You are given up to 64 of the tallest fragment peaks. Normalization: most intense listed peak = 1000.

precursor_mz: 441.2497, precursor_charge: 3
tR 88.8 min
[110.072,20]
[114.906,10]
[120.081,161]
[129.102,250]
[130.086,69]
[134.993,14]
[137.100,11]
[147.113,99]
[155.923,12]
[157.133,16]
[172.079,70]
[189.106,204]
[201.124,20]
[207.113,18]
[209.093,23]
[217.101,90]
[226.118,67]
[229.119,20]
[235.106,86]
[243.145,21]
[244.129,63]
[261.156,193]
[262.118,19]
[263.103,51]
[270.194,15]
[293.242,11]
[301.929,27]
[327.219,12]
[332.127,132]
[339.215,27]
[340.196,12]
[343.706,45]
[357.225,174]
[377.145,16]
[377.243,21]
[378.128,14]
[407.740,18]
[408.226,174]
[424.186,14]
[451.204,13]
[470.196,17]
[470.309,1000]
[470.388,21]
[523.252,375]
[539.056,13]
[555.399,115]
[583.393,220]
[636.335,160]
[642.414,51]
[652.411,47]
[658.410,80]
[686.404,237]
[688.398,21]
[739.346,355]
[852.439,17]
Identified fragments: y1 (147.113), y2 (261.156), y3 (408.226), y4 (523.252), y5 (636.335), y6 (739.346), y7 (852.439), b2 (270.194), b3 (357.225), b4 (470.309), b5 (583.393), b6 (686.404), b6 2+ (343.706), y1-H2O (129.102), y1-NH3 (130.086), y2-H2O (243.145), y2-NH3 (244.129), b3-H2O (339.215), b3-NH3 (340.196), a5 (555.399), a6 (658.410), int LC-CO (189.106), int LS (201.124), int LC (217.101), int ID (229.119), int DF-CO (235.106), int FN (262.118), int DF (263.103), int CID (332.127), int DFN (377.145), F immonium (120.081)
Top hit: RLSLLCIDFNK, 99%
Elemental formula: C59H100N16O16S; Error: +3.7 ppm; Matched intensity: 89%; Backbone bonds with an ion: 9 of 10; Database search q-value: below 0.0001; Species: Mus musculus; Neutral mass: 1320.727 Da; Order taken from the database: R1-L2

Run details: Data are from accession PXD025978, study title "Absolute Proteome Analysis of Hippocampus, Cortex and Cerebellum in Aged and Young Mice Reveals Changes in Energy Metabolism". The sample was sourced from Mus musculus. Recorded for this sample: strain: C57BL/10J; extract: SDS lysate, MED FASP LysC and trypsin digest. Proteins were proteolysed with trypsin. Fragmentation by HCD; spectra measured on Q Exactive HF.